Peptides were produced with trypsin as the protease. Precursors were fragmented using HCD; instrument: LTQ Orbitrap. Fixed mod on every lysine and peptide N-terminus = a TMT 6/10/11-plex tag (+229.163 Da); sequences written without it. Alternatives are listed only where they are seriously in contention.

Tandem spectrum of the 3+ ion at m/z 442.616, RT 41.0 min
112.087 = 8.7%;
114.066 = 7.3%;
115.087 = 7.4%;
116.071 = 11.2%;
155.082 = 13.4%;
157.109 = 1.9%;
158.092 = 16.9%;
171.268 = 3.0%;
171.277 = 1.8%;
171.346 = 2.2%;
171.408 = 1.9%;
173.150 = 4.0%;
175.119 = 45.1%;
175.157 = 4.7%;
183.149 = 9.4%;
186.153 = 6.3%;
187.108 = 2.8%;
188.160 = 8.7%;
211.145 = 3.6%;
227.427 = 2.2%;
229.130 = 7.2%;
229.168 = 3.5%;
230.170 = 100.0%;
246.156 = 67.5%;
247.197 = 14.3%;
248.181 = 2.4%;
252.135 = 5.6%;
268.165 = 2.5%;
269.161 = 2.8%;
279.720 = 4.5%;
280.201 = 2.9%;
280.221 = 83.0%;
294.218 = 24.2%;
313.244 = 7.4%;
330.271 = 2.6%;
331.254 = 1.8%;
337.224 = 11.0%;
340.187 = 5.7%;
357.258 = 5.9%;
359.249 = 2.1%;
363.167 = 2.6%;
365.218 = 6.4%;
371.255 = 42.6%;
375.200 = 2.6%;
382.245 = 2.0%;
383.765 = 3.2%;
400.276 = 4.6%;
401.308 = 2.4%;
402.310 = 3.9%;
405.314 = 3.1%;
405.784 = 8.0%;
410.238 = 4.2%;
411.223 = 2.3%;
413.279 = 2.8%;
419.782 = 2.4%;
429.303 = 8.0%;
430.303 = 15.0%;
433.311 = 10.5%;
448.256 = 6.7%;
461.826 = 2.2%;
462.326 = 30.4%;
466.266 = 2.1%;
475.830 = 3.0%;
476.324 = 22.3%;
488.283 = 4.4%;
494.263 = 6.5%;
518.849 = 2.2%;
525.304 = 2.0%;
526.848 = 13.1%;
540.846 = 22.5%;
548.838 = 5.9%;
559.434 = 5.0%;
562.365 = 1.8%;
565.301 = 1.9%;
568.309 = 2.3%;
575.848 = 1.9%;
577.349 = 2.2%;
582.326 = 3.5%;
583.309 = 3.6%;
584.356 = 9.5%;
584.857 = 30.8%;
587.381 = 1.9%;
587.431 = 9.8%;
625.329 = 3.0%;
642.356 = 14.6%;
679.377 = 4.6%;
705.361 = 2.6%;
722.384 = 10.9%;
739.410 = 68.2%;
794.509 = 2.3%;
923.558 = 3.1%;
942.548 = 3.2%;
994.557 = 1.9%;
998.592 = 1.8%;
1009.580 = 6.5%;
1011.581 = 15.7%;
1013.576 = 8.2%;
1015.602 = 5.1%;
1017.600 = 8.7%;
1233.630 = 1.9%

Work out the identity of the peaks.
imm. R-NH3 at 112.087 | y1-H2O at 157.109 | y1-NH3 at 158.092 | y1 at 175.119 | y2-NH3 at 229.130 | intact tag at 230.170 | y2 at 246.156 | PGP internal at 252.135 | GPL internal at 268.165 | b1²⁺ at 294.218 | PLE internal at 340.187 | PGPL internal at 365.218 | b3²⁺ at 371.255 | y3 at 375.200 | PLEA internal at 411.223 | b4²⁺ at 419.782 | b5²⁺ at 476.324 | y4 at 488.283 | PGPLE internal at 494.263 | b6²⁺ at 540.846 | a1 at 559.434 | PGPLEA internal at 565.301 | y5-NH3 at 568.309 | b1 at 587.431 | y6-NH3 at 625.329 | y6 at 642.356 | y7-NH3 at 722.384 | y7 at 739.410

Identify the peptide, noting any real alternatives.
1. KPGPLEAR | 0.99

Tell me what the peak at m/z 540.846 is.
The ion at m/z 540.846 is b6²⁺, corresponding to the first 6 residues (KPGPLE), charge 2+.

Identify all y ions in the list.
y1, y2, y3, y4, y6 and y7.

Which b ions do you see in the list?
b1, b3, b4, b5 and b6.